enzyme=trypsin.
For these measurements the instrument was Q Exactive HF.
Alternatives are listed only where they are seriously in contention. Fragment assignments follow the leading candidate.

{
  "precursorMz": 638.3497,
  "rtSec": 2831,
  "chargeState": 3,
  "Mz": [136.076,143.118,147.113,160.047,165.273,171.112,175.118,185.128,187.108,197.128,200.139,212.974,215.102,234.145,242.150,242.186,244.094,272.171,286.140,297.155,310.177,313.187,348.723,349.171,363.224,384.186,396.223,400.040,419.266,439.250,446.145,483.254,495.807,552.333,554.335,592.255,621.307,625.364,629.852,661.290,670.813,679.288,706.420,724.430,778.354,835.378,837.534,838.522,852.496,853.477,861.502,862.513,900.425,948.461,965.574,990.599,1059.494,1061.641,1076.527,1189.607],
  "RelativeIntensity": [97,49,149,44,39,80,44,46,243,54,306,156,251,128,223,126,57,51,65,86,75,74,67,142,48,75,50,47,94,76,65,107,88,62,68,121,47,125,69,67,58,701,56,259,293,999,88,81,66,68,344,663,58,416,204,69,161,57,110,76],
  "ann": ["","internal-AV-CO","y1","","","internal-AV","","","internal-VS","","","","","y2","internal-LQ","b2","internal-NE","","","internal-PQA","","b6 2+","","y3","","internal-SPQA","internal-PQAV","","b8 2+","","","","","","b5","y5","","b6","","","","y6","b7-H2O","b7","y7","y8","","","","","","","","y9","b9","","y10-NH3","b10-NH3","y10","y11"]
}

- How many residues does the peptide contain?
  18 amino acid residues.

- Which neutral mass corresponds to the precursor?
  The value is 1912.027 Da, the product of (m/z − 1.00728) and 3.

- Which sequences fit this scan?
  LKSPQAVLQLGVSNEDSK
Probability correct: 0.99

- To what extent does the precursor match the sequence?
  Expected m/z 638.3495; deviation +0.4 ppm.